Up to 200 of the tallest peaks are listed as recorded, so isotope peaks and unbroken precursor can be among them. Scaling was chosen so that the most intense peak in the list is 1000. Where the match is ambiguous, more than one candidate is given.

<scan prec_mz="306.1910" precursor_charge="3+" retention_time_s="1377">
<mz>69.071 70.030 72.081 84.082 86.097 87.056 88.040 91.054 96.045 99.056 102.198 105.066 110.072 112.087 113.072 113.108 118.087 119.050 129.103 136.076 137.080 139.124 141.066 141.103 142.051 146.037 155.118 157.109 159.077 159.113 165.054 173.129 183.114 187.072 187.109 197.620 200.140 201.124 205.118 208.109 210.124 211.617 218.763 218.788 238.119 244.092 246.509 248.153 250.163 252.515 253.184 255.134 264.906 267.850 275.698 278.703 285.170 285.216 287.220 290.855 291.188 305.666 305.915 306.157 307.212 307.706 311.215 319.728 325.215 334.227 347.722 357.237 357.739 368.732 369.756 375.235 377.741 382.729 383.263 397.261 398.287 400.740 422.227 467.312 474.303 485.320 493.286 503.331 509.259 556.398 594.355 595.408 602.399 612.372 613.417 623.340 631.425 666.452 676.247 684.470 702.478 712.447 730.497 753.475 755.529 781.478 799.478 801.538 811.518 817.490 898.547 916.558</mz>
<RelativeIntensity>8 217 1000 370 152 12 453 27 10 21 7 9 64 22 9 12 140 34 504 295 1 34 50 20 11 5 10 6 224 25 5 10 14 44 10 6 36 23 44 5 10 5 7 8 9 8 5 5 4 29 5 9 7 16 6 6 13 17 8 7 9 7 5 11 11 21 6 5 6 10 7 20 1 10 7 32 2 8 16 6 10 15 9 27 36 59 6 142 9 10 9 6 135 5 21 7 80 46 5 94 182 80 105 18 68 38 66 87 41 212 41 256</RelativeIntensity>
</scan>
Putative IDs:
  DAKKRLSV | 99%
PTMs: none | Chemical formula: C39H73N13O12 | Calculated mass: 915.5502 Da | Mass error: +1.1 ppm | Matched intensity: 55% | Protein: DNA topoisomerase 2-alpha (TOP2A, P11388) | Measured neutral mass: 915.551 Da
Interpreted peaks: y1 = 118.087, y2 = 205.118, y4 = 474.303, y5 = 602.399, y6 = 730.497, y7 = 801.538, y7^3 = 267.850, b2 = 187.072, b6 = 712.447, b7 = 799.478, y2-H2O = 187.109, y6-NH3^2 = 357.237, b6-H2O^2 = 347.722, a1 = 88.040, a2 = 159.077, precursor = 916.558, internal LS-CO = 173.129, internal LS-H2O = 183.114, internal AK = 200.140, internal LS = 201.124, internal KRL = 398.287, internal KRLS = 485.320, imm V = 72.081, imm K-NH3 = 84.082, imm L/I = 86.097, imm R-NH3 = 112.087, y6-NH3^2 isotope = 357.739

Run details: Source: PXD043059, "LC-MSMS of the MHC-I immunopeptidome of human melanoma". Source organism: Homo sapiens. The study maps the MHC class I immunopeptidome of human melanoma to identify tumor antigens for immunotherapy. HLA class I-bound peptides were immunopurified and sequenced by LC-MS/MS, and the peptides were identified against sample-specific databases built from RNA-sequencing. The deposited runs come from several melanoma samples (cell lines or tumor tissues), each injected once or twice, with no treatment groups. Sample conditions: extract: MHC class I immunoprecipitated peptides. Which protease was used? None; the peptides were measured undigested. Tandem mass spectra were obtained on orbitrap.